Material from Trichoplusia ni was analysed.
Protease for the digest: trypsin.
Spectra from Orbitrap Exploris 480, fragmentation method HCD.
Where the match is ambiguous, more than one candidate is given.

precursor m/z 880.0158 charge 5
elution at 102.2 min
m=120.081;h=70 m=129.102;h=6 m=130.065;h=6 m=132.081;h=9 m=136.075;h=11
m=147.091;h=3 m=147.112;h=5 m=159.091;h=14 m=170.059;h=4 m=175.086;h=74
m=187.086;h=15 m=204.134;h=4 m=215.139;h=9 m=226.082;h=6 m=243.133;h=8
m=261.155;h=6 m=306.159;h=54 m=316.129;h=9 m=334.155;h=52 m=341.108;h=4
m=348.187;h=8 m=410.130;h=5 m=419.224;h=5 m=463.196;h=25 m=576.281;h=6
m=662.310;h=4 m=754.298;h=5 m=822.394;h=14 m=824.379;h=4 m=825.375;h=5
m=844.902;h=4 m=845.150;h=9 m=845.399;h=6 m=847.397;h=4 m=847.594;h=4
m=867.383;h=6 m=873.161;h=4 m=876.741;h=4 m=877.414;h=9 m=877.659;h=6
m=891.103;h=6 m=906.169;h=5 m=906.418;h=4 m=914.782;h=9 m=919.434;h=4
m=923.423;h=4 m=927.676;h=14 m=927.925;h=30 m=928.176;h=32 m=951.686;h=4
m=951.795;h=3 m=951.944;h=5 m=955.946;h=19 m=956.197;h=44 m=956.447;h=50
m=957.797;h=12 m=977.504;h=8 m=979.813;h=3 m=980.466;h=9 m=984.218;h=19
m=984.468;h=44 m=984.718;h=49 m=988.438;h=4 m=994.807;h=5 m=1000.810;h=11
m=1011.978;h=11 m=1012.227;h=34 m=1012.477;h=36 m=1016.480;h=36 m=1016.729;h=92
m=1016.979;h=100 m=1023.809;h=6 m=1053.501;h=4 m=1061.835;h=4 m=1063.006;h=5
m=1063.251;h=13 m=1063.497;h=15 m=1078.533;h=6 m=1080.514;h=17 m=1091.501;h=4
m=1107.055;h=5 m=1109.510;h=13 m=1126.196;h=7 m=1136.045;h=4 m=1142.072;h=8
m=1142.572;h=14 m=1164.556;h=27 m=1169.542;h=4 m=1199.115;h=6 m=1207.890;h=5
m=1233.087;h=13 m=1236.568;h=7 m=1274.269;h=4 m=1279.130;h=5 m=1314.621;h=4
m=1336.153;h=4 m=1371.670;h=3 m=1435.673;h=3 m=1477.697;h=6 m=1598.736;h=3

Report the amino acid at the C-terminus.
Lysine, symbol K.

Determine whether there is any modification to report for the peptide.
No, none.

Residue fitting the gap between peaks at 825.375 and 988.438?
Measured gap 163.063 versus residue mass 163.063: a match to tyrosine (Y).

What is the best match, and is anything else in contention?
FWEIISDEHGIDPTGAYHGDSDLQLERINVYYNEASGGK (confidence 99%)

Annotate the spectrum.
[(147.112, "y1"), (204.134, "y2"), (261.155, "y3"), (348.187, "y4"), (419.224, "y5"), (662.310, "y7"), (825.375, "y8"), (988.438, "y9"), (1314.621, "y12"), (977.504, "y17^2+"), (1078.533, "y19^2+"), (1136.045, "y20^2+"), (1164.556, "y21^2+"), (1233.087, "y22^2+"), (822.394, "y22^3+"), (876.741, "y23^3+"), (919.434, "y25^3+"), (1477.697, "y27^2+"), (1023.809, "y28^3+"), (1080.514, "y30^3+"), (1126.196, "y31^3+"), (1236.568, "y34^3+"), (1274.269, "y35^3+"), (334.155, "b2"), (463.196, "b3"), (576.281, "b4"), (129.102, "y1-H2O"), (306.159, "a2"), (120.081, "Imm-F"), (136.075, "Imm-Y"), (159.091, "Imm-W")]